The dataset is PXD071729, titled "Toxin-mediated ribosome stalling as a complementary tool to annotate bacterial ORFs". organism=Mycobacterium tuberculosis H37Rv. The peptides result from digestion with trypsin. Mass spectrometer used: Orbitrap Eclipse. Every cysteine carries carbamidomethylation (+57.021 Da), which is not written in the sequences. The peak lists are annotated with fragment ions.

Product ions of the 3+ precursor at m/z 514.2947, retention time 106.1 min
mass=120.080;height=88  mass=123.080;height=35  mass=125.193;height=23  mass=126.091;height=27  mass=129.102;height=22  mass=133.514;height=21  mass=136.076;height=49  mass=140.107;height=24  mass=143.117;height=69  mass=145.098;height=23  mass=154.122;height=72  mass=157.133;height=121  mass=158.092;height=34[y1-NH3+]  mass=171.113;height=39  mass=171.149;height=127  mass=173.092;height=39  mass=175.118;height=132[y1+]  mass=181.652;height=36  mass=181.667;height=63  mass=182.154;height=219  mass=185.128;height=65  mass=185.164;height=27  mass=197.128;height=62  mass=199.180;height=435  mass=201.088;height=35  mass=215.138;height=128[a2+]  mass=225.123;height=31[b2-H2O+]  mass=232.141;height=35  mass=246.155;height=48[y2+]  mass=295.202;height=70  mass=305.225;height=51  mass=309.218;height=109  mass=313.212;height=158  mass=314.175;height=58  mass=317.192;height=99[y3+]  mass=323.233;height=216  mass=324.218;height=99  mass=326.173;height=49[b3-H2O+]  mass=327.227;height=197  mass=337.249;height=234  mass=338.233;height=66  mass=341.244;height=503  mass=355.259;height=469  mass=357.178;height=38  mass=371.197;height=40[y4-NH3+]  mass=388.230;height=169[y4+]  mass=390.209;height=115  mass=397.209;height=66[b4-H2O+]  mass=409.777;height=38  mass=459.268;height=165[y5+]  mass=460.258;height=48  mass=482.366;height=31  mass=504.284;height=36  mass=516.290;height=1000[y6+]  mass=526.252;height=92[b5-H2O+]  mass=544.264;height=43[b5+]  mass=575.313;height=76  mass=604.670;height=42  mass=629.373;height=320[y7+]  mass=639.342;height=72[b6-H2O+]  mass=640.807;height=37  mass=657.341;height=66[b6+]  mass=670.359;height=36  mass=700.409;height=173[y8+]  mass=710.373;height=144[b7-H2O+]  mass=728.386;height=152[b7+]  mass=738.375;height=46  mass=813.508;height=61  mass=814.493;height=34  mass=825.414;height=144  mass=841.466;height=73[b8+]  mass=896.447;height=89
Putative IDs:
#1 ELTAELALALGAAAAR [high, 99%]
Modified residues: none
Chemical formula: C67H117N19O22
Share of listed intensity explained: 39%
Bonds covered: 11 of 15
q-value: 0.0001
Protein match: Phosphoglucosamine mutase (glmM, P9WN41)
Residues: 17-32
Neutral mass: 1539.862 Da